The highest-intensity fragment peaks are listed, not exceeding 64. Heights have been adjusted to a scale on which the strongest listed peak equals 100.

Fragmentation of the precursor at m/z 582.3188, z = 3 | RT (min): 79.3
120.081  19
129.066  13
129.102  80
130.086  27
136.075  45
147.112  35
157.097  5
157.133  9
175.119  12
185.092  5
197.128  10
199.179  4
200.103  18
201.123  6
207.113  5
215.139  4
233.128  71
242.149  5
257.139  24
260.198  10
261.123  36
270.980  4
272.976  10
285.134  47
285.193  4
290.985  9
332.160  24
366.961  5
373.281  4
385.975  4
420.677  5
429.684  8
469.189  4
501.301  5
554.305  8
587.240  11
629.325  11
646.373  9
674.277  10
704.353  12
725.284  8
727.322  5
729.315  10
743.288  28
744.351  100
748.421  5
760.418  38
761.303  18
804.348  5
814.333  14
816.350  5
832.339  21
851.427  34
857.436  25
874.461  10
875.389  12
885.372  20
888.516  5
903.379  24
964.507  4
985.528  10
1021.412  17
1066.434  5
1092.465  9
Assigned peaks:
129.102	y1-H2O
130.086	y1-NH3
147.112	y1
260.198	y2
373.281	y3
501.301	y9²⁺
629.325	b5
646.373	y6
727.322	b6-NH3
744.351	b6
760.418	y7
857.436	b7
888.516	y8
985.528	b8
Putative peptide: RLETEDIKNTGDLLK
Reliability: 0.99
Explained intensity: 34%
From protein: Serine/threonine-protein kinase Haspin homolog ALK1 (ALK1, P43633)
Protein's organism: Saccharomyces cerevisiae
Neutral mass: 1743.935 Da
Likely interfering peptide: GAAIFNENLSK (2+), giving b2 129.066, b3 200.103, y6 704.353, y7 851.427, y8 964.507

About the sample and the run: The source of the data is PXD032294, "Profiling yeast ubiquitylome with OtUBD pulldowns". The sample originates from Saccharomyces cerevisiae. Enzyme used for proteolysis: trypsin. The mass spectrometer used for acquisition was Q Exactive.